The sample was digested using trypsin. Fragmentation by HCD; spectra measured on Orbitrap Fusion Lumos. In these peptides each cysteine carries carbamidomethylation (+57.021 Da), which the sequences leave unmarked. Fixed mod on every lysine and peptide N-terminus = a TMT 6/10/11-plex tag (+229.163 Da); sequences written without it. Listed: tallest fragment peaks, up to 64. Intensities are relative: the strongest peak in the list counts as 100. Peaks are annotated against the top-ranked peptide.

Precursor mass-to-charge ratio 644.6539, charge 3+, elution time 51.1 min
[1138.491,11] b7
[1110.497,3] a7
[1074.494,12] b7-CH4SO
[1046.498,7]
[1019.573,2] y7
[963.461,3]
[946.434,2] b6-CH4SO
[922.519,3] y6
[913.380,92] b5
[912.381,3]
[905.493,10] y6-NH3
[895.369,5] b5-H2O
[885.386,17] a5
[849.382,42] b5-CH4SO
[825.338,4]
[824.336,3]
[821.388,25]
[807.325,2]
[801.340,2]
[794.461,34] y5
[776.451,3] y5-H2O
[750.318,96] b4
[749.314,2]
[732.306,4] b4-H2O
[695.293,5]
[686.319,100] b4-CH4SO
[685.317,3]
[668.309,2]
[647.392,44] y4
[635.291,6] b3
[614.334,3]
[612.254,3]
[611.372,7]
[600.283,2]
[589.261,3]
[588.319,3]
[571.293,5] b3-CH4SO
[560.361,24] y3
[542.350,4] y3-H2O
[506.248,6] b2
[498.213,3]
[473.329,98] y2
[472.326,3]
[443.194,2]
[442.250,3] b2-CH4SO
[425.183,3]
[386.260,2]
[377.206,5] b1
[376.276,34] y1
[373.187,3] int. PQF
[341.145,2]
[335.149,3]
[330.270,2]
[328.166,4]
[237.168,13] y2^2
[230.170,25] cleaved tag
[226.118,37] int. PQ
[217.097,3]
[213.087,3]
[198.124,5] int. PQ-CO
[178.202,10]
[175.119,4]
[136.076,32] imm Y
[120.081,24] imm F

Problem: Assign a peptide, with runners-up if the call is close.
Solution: M(+15.99)EEDYPQFSSPK
Assignment confidence: 99%